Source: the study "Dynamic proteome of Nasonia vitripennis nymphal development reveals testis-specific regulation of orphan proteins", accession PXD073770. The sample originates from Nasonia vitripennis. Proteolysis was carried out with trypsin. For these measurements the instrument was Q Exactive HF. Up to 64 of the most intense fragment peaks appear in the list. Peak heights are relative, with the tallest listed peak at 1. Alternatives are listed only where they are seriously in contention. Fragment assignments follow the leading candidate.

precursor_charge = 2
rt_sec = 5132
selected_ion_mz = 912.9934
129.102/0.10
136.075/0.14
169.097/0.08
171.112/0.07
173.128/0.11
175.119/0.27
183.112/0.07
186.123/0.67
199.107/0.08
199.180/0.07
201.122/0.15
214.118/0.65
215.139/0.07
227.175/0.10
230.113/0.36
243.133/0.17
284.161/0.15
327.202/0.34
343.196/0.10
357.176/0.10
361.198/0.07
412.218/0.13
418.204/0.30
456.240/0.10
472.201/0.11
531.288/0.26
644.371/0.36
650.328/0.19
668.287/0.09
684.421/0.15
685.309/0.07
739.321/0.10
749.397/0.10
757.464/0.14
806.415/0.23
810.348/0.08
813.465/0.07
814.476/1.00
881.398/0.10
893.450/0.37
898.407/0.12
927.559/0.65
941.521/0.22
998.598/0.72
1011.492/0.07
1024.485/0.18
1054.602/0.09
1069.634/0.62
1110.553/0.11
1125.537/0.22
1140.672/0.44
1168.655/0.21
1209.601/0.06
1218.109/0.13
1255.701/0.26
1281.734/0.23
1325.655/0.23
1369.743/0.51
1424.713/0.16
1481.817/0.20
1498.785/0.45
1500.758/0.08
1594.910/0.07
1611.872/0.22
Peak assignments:
- y(1) +R, 175.119
- y(3) +NE, 418.204
- y(4) +I, 531.288
- y(5) +L, 644.371
- y(7) +GL, 814.476
- y(8) +L, 927.559
- y(9) +A, 998.598
- y(10) +A, 1069.634
- y(11) +A, 1140.672
- y(12) +D, 1255.701
- y(13) +N, 1369.743
- y(14) +E, 1498.785
- y(15) +L, 1611.872
- b(2) +NV, 214.118
- b(3) +L, 327.202
- b(4) +E, 456.240
- b(6) +ND, 685.309
- b(6)-NH3, 668.287
- b(7)-NH3, 739.321
- b(9)-NH3, 881.398
- a(2), 186.123
- int. LG, 171.112
- int. LL-CO, 199.180
- int. LE-CO, 215.139
- int. LL, 227.175
- int. LE, 243.133
- int. LEN, 357.176
- int. LEND, 472.201
Sequence: NVLENDAAALGLLINER
Confidence in the match: 0.99
Chemical formula: C78H133N23O27
Calculated monoisotopic mass: 1823.9741 Da
Precursor mass error: -1.0 ppm
From protein: Protein BCCIP homolog (116417824, A0A7M7G3T7)
Location: 157-173
Taxon: Nasonia vitripennis
Neutral mass: 1823.972 Da
Order taken from the database: N1-V2, G11-L12, N15-E16
Probable co-eluting peptide: LSTPTYGDLNHLVSLTMSGVTTC[Carbamidomethyl]LR, charge 3, m/z 912.80; its peaks: b(2) 201.122, y(5) 650.328, y(6) 749.397, y(7) 806.415, y(8) 893.450, y(9) 1024.485, y(10) 1125.537, y(12) 1325.655, y(13) 1424.713